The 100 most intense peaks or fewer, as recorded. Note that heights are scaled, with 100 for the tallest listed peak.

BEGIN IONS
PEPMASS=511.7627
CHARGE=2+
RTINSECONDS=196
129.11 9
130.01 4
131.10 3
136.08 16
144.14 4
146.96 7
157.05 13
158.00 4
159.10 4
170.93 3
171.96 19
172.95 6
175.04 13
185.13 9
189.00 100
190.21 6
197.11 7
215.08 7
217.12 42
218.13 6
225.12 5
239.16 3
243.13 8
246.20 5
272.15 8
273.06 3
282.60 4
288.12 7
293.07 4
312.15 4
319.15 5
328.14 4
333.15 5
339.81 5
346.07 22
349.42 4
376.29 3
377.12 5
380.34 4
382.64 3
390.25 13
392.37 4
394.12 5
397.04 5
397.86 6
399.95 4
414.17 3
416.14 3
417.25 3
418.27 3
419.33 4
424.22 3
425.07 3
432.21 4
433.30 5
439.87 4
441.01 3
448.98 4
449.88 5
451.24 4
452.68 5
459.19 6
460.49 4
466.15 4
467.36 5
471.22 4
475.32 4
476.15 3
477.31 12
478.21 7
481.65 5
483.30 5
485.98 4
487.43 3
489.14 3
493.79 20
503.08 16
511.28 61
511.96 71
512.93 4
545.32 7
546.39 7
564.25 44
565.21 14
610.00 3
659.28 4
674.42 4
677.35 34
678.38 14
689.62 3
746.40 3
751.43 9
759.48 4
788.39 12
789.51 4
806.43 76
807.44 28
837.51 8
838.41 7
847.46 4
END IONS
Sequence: CIELSSGSVK
Reliability: 0.99
Modifications: none
Calculated mass: 1021.5114 Da
Precursor error: -0.5 ppm
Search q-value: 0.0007
Protein match: Sodium/potassium-transporting ATPase subunit alpha-3 (Atp1a3, Q6PIC6)
Protein positions: 449-458
Observed mass: 1021.511 Da
Residues the ladder does not order: C1-I2, V9-K10
Explained peaks:
y(1)-H2O 129.11
a(2) 189.00
b(2) 217.12
y(2) 246.20
b(3)-H2O 328.14
y(3) 333.15
b(3) 346.07
y(4) 390.25
y(5) 477.31
p-H2O++ 503.08
y(6) 564.25
y(6) M+1 565.21
y(7) 677.35
y(7) M+1 678.38
y(8)-H2O 788.39
y(8)-H2O M+1 789.51
y(8) 806.43
y(8) M+1 807.44

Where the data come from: Derived from Mus musculus. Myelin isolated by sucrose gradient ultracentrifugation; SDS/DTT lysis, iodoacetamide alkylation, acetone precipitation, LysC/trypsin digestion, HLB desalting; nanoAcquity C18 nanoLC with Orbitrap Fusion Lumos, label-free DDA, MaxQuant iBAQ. Sample conditions: strain: C57BL/6J; material: sciatic nerve myelin fraction (pooled nerves); extract: myelin isolated by sucrose gradient ultracentrifugation. Peptides were generated by digestion with trypsin. Which instrument and fragmentation? Orbitrap Fusion Lumos and HCD. Expect fragment mass errors of up to 0.5 m/z.